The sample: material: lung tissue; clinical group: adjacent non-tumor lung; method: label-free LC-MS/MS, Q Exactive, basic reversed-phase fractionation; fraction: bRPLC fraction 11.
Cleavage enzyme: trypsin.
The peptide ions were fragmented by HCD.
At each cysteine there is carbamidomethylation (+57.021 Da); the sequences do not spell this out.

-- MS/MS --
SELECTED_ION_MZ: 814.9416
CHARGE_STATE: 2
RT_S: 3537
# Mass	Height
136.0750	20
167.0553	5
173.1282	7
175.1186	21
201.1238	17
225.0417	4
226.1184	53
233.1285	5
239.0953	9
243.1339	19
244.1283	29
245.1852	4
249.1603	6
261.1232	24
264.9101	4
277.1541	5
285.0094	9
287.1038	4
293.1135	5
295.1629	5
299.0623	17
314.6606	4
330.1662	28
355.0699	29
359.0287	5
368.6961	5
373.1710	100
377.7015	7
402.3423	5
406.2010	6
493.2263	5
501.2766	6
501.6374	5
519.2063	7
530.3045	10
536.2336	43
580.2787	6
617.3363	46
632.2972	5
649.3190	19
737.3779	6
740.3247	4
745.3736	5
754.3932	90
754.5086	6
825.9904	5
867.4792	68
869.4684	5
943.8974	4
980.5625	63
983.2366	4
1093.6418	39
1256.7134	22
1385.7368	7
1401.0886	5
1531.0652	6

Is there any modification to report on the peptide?
Reportable modification: yes; carbamylation on the N-terminus.

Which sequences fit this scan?
  [Carbamyl]-SLEYLLLHSNQLR (prob. 0.99)

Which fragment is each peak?
m/z 136.0750: imm(Y)
m/z 175.1186: y1
m/z 226.1184: b2-H2O
m/z 243.1339: int(LE)
m/z 244.1283: b2
m/z 249.1603: int(YL-CO)
m/z 277.1541: int(YL)
m/z 293.1135: int(EY)
m/z 368.6961: y6-H2O 2+
m/z 373.1710: b3
m/z 377.7015: y6 2+
m/z 530.3045: y4
m/z 536.2336: b4
m/z 617.3363: y5
m/z 649.3190: b5
m/z 754.3932: y6
m/z 867.4792: y7
m/z 980.5625: y8
m/z 1093.6418: y9
m/z 1256.7134: y10

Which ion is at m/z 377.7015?
m/z 377.7015, ion y6 2+, the last 6 residues (HSNQLR), charge 2+.

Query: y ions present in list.
y1, y4, y5, y6, y7, y8, y9 and y10.

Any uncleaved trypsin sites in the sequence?
No missed cleavages.